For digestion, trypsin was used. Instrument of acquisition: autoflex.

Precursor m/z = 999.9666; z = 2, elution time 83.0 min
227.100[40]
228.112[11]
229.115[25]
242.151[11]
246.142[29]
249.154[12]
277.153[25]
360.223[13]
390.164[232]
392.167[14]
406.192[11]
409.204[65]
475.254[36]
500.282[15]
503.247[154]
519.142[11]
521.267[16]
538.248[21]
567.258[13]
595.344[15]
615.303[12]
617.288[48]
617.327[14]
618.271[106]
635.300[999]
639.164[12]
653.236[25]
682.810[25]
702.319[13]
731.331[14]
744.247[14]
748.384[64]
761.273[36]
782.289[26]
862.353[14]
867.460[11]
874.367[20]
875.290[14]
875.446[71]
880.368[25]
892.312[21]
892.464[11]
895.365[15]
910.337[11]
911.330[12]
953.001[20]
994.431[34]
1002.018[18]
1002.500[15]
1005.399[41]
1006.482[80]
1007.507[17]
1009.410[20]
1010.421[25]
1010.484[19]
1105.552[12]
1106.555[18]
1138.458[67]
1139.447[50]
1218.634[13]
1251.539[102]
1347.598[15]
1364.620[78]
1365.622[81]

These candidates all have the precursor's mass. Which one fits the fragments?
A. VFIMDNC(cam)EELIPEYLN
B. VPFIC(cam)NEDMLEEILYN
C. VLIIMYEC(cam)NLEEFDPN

A

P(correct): 0.99
Peak labels:
y2	246.142
y3	409.204
y4	538.248
y5	635.300
y6	748.384
b3	360.223
b7	880.368
b8	1009.410
b9	1138.458
b10	1251.539
b11	1364.620
y2-NH3	229.115
y5-H2O	617.288
y5-NH3	618.271
b6-H2O	702.319
b7-H2O	862.353
b11-NH3	1347.598
int. PE	227.100
int. YL	277.153
int. PEY	390.164
int. IPEY	503.247
b11 M+1	1365.622